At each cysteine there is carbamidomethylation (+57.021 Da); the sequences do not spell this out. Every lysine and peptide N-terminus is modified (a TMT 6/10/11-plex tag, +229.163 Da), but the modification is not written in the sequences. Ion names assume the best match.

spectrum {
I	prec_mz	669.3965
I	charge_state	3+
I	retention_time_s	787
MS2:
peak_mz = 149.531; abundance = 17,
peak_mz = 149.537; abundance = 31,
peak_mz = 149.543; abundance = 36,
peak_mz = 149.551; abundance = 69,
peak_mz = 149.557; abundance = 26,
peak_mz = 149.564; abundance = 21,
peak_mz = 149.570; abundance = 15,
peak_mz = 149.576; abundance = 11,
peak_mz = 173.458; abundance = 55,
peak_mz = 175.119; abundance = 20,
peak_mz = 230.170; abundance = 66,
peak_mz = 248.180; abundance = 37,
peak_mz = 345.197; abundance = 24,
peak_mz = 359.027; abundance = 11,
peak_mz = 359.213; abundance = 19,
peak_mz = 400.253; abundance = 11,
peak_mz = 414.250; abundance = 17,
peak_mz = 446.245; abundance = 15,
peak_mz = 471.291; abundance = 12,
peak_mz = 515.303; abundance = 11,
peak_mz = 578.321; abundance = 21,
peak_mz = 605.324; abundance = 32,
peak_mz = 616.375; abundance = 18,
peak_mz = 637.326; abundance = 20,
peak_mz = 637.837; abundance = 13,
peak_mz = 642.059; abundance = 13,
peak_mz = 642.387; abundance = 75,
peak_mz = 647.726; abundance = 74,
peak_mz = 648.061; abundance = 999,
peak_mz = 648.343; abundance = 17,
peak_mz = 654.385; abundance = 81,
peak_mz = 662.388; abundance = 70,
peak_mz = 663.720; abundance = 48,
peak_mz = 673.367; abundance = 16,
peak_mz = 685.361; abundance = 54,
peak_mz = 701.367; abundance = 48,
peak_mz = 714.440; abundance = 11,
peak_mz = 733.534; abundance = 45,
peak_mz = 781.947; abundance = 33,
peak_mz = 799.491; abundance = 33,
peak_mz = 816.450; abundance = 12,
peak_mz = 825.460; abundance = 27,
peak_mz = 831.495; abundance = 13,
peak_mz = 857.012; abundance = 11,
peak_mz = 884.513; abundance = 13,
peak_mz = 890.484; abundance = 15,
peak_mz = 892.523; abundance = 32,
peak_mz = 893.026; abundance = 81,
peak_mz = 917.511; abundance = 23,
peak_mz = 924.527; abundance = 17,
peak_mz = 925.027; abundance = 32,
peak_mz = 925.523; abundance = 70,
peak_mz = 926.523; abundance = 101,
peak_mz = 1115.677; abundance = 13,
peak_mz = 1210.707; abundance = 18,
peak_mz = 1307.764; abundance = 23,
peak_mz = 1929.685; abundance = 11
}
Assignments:
- 733.534: y2
- 831.495: y11++
- 345.197: b1
- 515.303: b3
- 414.250: b6++
- 637.326: b10++
- 1115.677: y6-CH4SO
- 799.491: y11-CH4SO++
- 648.061: p-CH4SO+++
- 663.720: p-NH3+++
- 230.170: tag ion
Top candidate: DAVVGRPSM(ox)DKK (90%)
Mods: oxidation on M9 | Molecular formula: C78[13C]12H155N20[15N]3O25S | Precursor error: +3.9 ppm | Intensity explained: 47% | Bonds covered: 4 of 11 | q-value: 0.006 | Stretches of unproven order: A2-V3, V4-R6, P7-D10

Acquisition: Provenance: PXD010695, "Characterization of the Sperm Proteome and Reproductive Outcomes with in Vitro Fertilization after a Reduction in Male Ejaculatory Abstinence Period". The sample material stems from Homo sapiens. Experimental condition: material: sperm from semen; clinical group: normal. The enzyme used for digestion was trypsin. Mass spectrometer: Orbitrap Fusion. Fragmentation method: HCD.